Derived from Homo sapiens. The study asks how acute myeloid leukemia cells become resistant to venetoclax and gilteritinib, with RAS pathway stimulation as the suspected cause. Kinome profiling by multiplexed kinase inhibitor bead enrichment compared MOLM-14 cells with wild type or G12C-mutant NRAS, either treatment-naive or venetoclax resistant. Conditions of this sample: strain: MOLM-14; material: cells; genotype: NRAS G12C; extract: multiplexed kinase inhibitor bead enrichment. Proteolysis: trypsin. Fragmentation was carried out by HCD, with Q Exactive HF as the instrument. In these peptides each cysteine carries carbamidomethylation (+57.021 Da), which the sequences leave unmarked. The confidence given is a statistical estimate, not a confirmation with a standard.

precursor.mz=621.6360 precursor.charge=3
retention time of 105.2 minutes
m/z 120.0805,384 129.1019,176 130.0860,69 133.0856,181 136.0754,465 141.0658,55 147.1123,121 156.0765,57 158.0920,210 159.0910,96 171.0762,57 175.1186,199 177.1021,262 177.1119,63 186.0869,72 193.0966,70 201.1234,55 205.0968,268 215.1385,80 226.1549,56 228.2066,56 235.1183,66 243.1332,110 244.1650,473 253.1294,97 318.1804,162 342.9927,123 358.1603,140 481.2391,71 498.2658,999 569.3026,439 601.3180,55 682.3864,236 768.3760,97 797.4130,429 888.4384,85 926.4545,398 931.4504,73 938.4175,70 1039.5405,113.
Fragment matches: {"y1 +K": 147.1123, "y2 +P": 244.1650, "y5 +EID": 601.3180, "y8 +GSW": 931.4504, "b2 +NA": 186.0869, "y1-H2O": 129.1019, "y1-NH3": 130.0860, "y2-H2O": 226.1549, "a2": 158.0920, "internal EID": 358.1603, "imm Y": 136.0754, "imm W": 159.0910}
Candidates, best first: {"NAPSTAGLGYGSWEIDPK": "strong"}
PTMs: none | Chemical formula: C83H123N21O28 | Theoretical neutral mass: 1861.8846 Da | Matched intensity: 28% | Bonds covered: 5 of 17 | Species: Homo sapiens | Measured neutral mass: 1861.886 Da
Probable co-eluting peptide: GFLEDLAPPER (2+, m/z 622.32): y1 175.1186, b2 205.0968, b3 318.1804, y4 498.2658, y5 569.3026, y6 682.3864, y7 797.4130, y8 926.4545, y9 1039.5405